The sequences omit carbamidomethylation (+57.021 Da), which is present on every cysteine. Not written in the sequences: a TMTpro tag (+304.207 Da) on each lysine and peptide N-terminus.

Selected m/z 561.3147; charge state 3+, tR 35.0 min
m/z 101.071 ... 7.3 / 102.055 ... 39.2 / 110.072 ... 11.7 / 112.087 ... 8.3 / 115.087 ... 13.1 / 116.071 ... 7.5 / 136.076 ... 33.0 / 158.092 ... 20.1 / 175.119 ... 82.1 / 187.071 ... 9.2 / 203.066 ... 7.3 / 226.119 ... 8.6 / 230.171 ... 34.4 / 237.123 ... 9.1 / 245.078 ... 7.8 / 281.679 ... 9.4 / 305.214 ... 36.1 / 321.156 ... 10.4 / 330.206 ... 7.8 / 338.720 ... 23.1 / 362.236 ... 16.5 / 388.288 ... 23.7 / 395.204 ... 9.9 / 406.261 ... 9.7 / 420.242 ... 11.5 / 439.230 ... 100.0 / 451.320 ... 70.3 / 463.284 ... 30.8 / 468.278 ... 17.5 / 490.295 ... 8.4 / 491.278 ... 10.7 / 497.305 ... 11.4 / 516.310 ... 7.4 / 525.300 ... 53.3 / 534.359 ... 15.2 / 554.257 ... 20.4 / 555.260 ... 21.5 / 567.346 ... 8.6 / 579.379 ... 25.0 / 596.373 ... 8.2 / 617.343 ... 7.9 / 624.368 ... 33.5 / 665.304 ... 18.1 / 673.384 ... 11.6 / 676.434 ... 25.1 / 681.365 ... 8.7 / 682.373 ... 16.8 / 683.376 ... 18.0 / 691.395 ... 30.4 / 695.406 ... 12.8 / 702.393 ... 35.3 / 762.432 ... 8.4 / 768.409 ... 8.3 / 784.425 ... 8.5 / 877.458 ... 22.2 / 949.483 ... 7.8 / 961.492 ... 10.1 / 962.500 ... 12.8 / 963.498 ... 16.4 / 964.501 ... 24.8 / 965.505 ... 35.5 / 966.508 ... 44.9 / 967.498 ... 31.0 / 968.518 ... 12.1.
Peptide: TGVEADEPQK [confident]
Calculated monoisotopic mass: 1680.9180 Da
Matched intensity: 28%
Bond coverage: 8 of 9
Source protein: Brefeldin A-inhibited guanine nucleotide-exchange protein 5 (BIG5, F4IXW2)
Taxon: Arabidopsis thaliana
Annotation: {"101.07": "Imm-Q", "102.06": "Imm-E", "281.68": "y2-NH3++", "305.21": "cleaved tag", "330.21": "y3-NH3++", "338.72": "y3++", "406.26": "b1", "451.32": "y1", "463.28": "b2", "534.36": "a3", "579.38": "y2", "673.38": "b4-H2O", "676.43": "y3", "691.40": "b4", "762.43": "b5", "877.46": "b6"}

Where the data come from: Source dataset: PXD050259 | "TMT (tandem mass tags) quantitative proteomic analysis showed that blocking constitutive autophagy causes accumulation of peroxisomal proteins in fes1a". The sample is from Arabidopsis thaliana. Nine-day-old seedlings were lysed in SDT buffer, digested with trypsin by FASP, and 100 µg peptides per sample were TMT-labelled. The pooled peptides were fractionated and analysed by LC-MS/MS on a Q Exactive HF. The sample: material: seedlings; medium: MS solid medium. The protease here was trypsin. Instrument used: Q Exactive HF. Fragmentation used: HCD.